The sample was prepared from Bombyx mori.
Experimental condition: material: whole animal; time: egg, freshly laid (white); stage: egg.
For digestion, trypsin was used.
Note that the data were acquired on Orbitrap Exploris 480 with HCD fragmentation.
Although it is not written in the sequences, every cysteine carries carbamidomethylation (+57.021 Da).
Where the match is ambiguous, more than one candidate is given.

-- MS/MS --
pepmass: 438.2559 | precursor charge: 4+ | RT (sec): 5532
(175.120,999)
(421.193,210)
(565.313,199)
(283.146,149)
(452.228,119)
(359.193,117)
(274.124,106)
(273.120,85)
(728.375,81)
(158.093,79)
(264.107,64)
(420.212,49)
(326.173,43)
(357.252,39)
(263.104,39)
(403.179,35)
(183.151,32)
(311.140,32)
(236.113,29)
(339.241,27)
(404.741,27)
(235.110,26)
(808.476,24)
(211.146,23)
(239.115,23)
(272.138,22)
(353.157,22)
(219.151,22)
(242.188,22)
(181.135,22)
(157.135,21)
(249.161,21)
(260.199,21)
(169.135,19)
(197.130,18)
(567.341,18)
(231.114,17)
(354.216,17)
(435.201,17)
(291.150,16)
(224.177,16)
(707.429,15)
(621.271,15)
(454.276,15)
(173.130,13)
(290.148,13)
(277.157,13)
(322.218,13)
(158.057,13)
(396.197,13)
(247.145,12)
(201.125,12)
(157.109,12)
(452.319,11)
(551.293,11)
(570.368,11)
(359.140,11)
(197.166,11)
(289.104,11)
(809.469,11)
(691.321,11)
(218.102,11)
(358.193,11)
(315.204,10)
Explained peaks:
y2+ +LK	260.20
y3+ +P	357.25
y5+ +NV	570.37
y6+ +H	707.43
y6++	354.22
y7+ +T	808.48
y7++	404.74
y8++ +V	454.28
b2+ +KL	242.19
b3+ +P	339.24
b4+ +L	452.32
b2-H2O+	224.18
b3-NH3+	322.22
Sequence: KLPLDEFVTHNVPLK 0.90
Mass error: +6.8 ppm | Explained intensity: 8% | Bonds covered: 9 of 14 | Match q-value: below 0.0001